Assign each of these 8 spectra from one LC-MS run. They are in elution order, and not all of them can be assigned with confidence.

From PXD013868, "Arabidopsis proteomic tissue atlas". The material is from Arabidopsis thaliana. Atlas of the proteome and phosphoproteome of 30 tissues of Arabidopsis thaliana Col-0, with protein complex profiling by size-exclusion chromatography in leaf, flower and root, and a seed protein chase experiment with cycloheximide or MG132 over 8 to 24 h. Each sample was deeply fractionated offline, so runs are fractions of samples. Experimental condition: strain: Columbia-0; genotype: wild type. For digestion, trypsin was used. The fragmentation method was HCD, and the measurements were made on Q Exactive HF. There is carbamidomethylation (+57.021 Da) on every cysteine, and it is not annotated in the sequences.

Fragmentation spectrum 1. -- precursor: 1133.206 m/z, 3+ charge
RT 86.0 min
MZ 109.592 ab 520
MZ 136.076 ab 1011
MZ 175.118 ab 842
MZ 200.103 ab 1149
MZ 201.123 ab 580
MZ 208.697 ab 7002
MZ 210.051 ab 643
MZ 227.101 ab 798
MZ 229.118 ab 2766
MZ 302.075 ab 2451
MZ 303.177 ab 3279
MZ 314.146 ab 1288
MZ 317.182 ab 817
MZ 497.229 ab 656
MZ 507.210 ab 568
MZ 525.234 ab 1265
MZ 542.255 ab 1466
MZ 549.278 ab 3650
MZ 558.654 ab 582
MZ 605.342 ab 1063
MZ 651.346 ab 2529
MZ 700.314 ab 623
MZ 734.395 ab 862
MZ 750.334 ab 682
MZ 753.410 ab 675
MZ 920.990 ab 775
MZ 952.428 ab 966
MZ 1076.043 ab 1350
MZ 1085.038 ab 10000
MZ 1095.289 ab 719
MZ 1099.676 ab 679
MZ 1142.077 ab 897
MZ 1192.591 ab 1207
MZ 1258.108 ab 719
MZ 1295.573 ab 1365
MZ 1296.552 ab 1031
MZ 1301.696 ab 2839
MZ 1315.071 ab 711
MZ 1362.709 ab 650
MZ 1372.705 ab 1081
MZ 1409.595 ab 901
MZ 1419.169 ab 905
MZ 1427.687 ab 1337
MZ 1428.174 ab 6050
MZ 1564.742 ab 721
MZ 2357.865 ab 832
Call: VEAQNPQDMTGETGTLGYMAPEVLEGKPYNR with an M+2 precursor [weak]
Identified fragments: 175.118 (y1 +R) | 549.278 (y4 +PYN) | 734.395 (y6 +GK) | 1301.696 (y11) | 651.346 (y11++) | 1372.705 (y12 +A) | 1427.687 (y26++) | 229.118 (b2 +VE) | 542.255 (b5 +AQN) | 1419.169 (y26-NH3++) | 525.234 (b5-NH3) | 750.334 (b7-NH3) | 201.123 (a2) | 314.146 (int AQN) | 136.076 (imm(Y))

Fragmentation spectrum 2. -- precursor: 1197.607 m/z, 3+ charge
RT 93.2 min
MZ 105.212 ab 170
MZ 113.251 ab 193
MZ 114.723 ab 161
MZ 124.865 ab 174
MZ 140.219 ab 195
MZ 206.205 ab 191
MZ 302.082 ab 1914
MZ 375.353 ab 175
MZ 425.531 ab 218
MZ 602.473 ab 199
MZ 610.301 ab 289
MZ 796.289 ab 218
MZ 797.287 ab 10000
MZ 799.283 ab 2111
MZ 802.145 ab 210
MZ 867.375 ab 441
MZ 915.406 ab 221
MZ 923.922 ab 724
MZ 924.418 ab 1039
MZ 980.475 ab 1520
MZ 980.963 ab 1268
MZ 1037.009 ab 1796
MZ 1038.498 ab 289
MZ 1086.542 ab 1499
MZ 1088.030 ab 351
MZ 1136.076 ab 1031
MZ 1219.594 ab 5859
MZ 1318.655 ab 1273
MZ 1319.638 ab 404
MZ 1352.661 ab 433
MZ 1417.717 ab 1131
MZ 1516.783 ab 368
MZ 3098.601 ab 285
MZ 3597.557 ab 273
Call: IVDDSMIGEHAQHNDAILLVVVPASQASEISSSR with an M+2 precursor [weak]
Identified fragments: 1219.594 (y12) | 610.301 (y12++) | 1318.655 (y13 +V) | 1417.717 (y14 +V) | 1516.783 (y15 +V) | 867.375 (b16++) | 923.922 (b17++ +I) | 980.475 (b18++ +L) | 1037.009 (b19++ +L) | 1086.542 (b20++ +V) | 1136.076 (b21++ +V) | 915.406 (b17-NH3++) | 924.418 (b17++ isotope)

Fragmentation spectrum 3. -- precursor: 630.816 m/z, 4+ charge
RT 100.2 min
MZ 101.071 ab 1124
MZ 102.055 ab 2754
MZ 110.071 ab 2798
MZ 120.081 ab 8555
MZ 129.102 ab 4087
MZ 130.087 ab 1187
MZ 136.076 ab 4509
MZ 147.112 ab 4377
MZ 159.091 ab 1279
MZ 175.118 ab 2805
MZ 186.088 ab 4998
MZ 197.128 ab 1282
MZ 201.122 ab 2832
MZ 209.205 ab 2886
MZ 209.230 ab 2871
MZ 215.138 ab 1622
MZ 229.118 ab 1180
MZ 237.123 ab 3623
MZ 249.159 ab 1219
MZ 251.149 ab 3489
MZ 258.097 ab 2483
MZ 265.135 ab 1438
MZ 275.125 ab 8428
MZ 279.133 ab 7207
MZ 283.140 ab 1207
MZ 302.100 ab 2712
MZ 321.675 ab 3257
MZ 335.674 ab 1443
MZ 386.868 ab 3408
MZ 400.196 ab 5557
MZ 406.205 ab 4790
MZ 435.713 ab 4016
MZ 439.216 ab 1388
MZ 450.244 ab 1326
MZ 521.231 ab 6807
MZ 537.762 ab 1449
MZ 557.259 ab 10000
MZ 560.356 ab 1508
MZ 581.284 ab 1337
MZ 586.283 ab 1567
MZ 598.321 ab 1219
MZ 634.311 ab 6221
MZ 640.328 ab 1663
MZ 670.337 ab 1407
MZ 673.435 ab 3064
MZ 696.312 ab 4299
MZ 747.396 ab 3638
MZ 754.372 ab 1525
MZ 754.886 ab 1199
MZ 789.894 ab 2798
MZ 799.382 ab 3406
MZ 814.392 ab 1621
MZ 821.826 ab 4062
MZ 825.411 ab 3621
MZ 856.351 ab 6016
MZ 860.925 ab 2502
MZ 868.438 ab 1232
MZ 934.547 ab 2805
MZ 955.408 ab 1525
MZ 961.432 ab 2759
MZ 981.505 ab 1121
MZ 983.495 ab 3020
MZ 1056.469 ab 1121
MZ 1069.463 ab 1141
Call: HHPGQIEAAAIM(+15.99)EHILDGSSYVK with an M+1 precursor [strong]
Modified residues: oxidation on M12; Formula: C110H171N31O35S; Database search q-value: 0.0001
Identified fragments: 147.112 (y1 +K) | 640.328 (y6) | 868.438 (y8 +LD) | 754.372 (y13++) | 789.894 (y14++ +A) | 825.411 (y15++ +A) | 860.925 (y16++ +A) | 275.125 (b2 +HH) | 557.259 (b5 +PGQ) | 279.133 (b5++) | 670.337 (b6 +I) | 335.674 (b6++) | 799.382 (b7 +E) | 400.196 (b7++) | 435.713 (b8++ +A) | 129.102 (y1-H2O) | 130.087 (y1-NH3) | 283.140 (int PGQ) | 101.071 (imm(Q)) | 102.055 (imm(E)) | 110.071 (imm(H)) | 136.076 (imm(Y))

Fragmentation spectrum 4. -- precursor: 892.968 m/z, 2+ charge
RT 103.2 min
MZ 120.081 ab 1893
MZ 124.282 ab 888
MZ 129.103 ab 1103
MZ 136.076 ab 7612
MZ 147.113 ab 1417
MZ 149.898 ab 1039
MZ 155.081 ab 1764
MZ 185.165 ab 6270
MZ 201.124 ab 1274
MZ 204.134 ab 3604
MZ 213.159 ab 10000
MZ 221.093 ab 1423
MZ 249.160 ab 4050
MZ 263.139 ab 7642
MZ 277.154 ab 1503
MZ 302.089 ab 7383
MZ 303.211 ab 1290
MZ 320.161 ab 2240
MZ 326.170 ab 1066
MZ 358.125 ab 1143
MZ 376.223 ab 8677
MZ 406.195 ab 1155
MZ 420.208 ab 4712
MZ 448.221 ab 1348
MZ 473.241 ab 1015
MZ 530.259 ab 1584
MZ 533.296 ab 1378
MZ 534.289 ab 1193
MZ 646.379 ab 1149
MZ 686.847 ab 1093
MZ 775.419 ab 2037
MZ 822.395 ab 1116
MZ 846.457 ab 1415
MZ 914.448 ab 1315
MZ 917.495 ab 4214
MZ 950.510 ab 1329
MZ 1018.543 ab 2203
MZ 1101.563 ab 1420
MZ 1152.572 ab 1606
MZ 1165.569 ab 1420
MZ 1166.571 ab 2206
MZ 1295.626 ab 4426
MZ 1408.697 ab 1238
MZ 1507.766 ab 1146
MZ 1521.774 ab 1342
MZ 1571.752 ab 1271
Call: IVYLEM(+15.99)TAAEILSEGK with an M+2 precursor [very strong]
Modified residues: oxidation on M6; Formula: C79H131N17O27S; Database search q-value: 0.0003
Identified fragments: 147.113 (y1 +K) | 204.134 (y2 +G) | 420.208 (y4 +SE) | 533.296 (y5 +L) | 646.379 (y6 +I) | 775.419 (y7 +E) | 846.457 (y8 +A) | 917.495 (y9 +A) | 1018.543 (y10 +T) | 1165.569 (y11 +M(+15.99)) | 213.159 (b2 +IV) | 376.223 (b3 +Y) | 129.103 (y1-H2O) | 185.165 (a2) | 201.124 (int LS) | 249.160 (int YL-CO) | 263.139 (int VY) | 277.154 (int YL) | 406.195 (int YLE) | 136.076 (imm(Y)) | 1166.571 (y11 isotope)

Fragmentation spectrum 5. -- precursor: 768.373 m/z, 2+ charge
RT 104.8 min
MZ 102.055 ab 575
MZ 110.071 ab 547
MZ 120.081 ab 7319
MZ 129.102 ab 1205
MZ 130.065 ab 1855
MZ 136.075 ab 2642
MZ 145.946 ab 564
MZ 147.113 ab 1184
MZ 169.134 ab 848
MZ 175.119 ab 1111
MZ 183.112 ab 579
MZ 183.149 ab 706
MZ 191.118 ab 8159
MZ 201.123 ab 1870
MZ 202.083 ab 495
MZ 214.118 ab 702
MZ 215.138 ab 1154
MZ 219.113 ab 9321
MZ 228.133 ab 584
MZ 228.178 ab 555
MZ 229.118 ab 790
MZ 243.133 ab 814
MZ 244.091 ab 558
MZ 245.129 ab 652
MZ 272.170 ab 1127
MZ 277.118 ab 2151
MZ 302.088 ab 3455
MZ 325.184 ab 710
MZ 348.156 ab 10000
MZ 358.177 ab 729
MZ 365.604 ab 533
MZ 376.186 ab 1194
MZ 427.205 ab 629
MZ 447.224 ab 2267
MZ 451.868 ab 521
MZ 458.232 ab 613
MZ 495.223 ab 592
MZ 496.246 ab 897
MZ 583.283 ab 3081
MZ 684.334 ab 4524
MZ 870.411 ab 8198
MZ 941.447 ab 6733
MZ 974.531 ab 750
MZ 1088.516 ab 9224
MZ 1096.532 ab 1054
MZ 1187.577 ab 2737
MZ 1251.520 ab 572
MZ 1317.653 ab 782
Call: AFEVFAWTSSSFR with an M+1 precursor [very strong]
Modified residues: none; Formula: C73H99N17O20; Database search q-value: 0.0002
Identified fragments: 175.119 (y1 +R) | 583.283 (y5) | 684.334 (y6 +T) | 870.411 (y7 +W) | 941.447 (y8 +A) | 1088.516 (y9 +F) | 1187.577 (y10 +V) | 219.113 (b2 +AF) | 348.156 (b3 +E) | 447.224 (b4 +V) | 191.118 (a2) | 201.123 (int EV-CO) | 229.118 (int EV) | 277.118 (int FE) | 358.177 (int FEV-H2O) | 376.186 (int FEV) | 102.055 (imm(E)) | 120.081 (imm(F))

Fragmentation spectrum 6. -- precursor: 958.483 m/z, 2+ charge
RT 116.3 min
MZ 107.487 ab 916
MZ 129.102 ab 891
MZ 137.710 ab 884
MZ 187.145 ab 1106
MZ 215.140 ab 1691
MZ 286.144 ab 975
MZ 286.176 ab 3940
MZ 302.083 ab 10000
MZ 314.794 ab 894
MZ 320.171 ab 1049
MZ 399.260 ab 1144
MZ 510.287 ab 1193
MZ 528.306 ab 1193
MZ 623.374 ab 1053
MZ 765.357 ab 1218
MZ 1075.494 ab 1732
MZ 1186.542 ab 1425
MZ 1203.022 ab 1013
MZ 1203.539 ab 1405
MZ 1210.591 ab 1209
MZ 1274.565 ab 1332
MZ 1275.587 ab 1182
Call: TLALELAQFYTDINM(+15.99)R with an M+1 precursor [very strong]
Modified residues: oxidation on M15; Formula: C85H135N21O27S; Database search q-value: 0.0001
Identified fragments: 765.357 (y6) | 1075.494 (y8 +FY) | 1203.539 (y9 +Q) | 1274.565 (y10 +A) | 215.140 (b2 +TL) | 286.176 (b3 +A) | 399.260 (b4 +L) | 528.306 (b5 +E) | 1186.542 (y9-NH3) | 1210.591 (y10-CH4SO) | 510.287 (b5-H2O) | 623.374 (b6-H2O) | 187.145 (a2)

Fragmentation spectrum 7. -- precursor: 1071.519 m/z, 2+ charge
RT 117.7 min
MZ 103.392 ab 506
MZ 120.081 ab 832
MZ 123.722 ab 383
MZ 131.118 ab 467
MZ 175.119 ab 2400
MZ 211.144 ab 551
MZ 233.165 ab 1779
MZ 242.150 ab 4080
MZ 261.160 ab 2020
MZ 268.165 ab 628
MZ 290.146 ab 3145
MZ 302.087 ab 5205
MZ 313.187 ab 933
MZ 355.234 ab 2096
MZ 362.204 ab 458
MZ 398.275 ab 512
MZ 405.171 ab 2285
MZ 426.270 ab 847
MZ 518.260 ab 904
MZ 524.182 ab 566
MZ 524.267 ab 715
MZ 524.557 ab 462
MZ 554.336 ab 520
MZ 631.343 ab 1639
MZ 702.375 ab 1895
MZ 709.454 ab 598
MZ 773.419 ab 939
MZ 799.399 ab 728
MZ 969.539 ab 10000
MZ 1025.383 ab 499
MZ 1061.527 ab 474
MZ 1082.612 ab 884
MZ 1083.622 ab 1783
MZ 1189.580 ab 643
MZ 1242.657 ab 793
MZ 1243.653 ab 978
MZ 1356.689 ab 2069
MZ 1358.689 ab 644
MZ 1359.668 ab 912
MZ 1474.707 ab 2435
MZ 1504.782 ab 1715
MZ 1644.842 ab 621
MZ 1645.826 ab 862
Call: IFTDCFNCLPVAALIDDR with an M+2 precursor [very strong]
Modified residues: only the fixed ones; Formula: C94H146N24O29S2; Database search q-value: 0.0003
Identified fragments: 175.119 (y1 +R) | 290.146 (y2 +D) | 405.171 (y3 +D) | 518.260 (y4 +I) | 631.343 (y5 +L) | 702.375 (y6 +A) | 773.419 (y7 +A) | 969.539 (y9 +PV) | 1082.612 (y10 +L) | 1242.657 (y11 +C) | 1356.689 (y12 +N) | 261.160 (b2 +IF) | 362.204 (b3 +T) | 233.165 (a2) | 1061.527 (precursor-H2O++) | 211.144 (int LP) | 242.150 (int VAA) | 268.165 (int PVA) | 355.234 (int VAAL) | 524.182 (int FTDC) | 120.081 (imm(F)) | 1083.622 (y10 isotope) | 1243.653 (y11 isotope)

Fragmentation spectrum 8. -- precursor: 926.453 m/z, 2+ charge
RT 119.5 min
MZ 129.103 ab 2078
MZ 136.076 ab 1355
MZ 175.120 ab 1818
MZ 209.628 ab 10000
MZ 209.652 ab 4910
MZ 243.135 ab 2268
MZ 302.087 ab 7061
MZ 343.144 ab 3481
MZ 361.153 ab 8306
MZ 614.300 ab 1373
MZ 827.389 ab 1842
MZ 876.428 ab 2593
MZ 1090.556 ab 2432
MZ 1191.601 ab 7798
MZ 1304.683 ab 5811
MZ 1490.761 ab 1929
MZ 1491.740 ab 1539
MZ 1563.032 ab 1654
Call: CSLWLTTLMEQELAR with an M+1 precursor [strong]
Modified residues: only the fixed ones; Formula: C80H131N21O25S2; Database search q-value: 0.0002
Identified fragments: 175.120 (y1 +R) | 876.428 (y7) | 1090.556 (y9 +TL) | 1191.601 (y10 +T) | 1304.683 (y11 +L) | 1490.761 (y12 +W) | 361.153 (b3 +CSL) | 343.144 (b3-H2O) | 243.135 (int EL)